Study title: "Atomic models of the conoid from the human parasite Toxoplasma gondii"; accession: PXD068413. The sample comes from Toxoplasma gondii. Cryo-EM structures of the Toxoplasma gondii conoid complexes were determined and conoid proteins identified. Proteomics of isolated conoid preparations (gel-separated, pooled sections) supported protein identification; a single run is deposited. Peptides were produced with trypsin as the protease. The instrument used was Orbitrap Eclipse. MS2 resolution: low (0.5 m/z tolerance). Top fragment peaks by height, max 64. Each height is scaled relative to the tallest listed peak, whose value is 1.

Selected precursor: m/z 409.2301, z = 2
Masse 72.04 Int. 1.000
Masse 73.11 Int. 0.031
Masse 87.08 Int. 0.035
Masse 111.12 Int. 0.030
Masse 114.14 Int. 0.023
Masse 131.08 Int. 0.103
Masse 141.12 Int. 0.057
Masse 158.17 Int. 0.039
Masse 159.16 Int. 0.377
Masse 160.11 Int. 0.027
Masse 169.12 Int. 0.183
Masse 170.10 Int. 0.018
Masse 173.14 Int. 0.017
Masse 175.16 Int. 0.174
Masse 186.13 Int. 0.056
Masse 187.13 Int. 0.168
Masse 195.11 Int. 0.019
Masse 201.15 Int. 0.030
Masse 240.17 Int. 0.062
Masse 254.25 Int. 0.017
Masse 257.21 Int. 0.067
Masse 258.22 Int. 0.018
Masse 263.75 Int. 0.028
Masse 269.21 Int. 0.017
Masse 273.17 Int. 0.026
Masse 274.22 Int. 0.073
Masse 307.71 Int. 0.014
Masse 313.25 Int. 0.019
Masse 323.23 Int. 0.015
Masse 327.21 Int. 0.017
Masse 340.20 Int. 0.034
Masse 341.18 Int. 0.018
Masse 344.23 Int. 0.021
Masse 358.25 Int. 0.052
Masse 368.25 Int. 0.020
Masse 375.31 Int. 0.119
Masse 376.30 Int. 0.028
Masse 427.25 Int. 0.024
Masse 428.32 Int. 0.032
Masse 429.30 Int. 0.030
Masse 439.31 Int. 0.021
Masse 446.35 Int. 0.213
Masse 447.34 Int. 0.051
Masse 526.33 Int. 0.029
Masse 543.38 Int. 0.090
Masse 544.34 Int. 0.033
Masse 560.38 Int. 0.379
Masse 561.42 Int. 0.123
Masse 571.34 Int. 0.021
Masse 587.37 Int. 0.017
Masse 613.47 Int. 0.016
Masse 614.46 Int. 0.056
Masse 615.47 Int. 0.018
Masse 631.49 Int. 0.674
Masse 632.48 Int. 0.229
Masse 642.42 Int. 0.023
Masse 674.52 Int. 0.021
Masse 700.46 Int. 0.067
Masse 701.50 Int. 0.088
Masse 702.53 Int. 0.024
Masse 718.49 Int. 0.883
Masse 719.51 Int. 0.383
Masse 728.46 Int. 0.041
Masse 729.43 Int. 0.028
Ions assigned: [(175.16, "y(1) +R"), (274.22, "y(2) +V"), (375.31, "y(3) +T"), (446.35, "y(4) +A"), (560.38, "y(5) +N"), (631.49, "y(6) +A"), (718.49, "y(7) +S"), (187.13, "b(2) +VS"), (544.34, "b(6)"), (158.17, "y(1)-NH3"), (257.21, "y(2)-NH3"), (358.25, "y(3)-NH3"), (428.32, "y(4)-H2O"), (543.38, "y(5)-NH3"), (614.46, "y(6)-NH3"), (700.46, "y(7)-H2O"), (701.50, "y(7)-NH3"), (169.12, "b(2)-H2O"), (240.17, "b(3)-H2O"), (526.33, "b(6)-H2O"), (159.16, "a(2)"), (344.23, "a(4)"), (376.30, "y(3) iso1"), (447.34, "y(4) iso1"), (561.42, "y(5) iso1"), (615.47, "y(6)-NH3 iso1"), (632.48, "y(6) iso1"), (702.53, "y(7)-NH3 iso1"), (719.51, "y(7) iso1")]
Assignment: VSANATVR
How sure: 99%
Chemical formula: C33H60N12O12 | Theoretical neutral mass: 816.4454 Da | Mass error: +0.3 ppm | Explained intensity: 71% | Source protein: Peptidase M16 family potein, putative (TGME49_236210, A0A125YS93) | Protein positions: 349-356 | Species: Toxoplasma gondii | Observed mass: 816.446 Da | Order not fixed by the main ion series: none